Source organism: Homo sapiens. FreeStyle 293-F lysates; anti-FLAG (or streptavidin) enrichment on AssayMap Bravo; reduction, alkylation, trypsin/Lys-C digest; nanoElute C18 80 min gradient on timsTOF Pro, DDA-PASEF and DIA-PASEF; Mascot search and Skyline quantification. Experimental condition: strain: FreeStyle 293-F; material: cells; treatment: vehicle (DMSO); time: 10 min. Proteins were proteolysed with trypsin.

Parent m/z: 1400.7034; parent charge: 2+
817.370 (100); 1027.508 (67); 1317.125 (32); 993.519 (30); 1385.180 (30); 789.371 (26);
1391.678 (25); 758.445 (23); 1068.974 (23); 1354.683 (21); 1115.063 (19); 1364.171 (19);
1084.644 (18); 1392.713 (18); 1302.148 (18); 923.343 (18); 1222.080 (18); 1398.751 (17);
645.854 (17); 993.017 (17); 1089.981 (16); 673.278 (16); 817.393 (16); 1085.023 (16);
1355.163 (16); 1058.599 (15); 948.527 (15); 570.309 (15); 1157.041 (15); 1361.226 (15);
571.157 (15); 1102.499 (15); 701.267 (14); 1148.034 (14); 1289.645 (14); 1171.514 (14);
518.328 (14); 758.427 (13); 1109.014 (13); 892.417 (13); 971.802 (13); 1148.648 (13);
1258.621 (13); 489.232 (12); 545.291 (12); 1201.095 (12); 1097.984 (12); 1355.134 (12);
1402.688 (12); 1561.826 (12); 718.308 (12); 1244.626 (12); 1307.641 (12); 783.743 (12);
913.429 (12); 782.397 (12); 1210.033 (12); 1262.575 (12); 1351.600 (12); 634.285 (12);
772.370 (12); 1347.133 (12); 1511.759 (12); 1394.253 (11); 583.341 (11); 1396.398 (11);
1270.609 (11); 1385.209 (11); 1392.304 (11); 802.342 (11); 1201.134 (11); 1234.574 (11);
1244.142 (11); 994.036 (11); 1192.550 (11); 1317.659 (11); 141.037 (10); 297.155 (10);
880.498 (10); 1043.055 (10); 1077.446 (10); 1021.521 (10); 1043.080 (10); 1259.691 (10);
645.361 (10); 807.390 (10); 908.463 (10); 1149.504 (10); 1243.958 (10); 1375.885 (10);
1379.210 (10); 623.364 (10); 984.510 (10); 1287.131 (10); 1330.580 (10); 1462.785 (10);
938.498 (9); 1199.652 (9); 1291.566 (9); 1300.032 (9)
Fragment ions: 297.155 b3-18, 489.232 b5, 645.361 y5, 701.267 b7-17, 718.308 b7, 758.445 y6, 789.371 a8, 817.370 b8, 1027.508 b10, 1084.644 y9, 1199.652 y10, 1398.751 y12, 1561.826 y13
Assignment: [+57.0215]-GSLSSNDVPLPDYAQDLNVIEEVIR (confidence 0.40)
Neutral mass: 2799.392 Da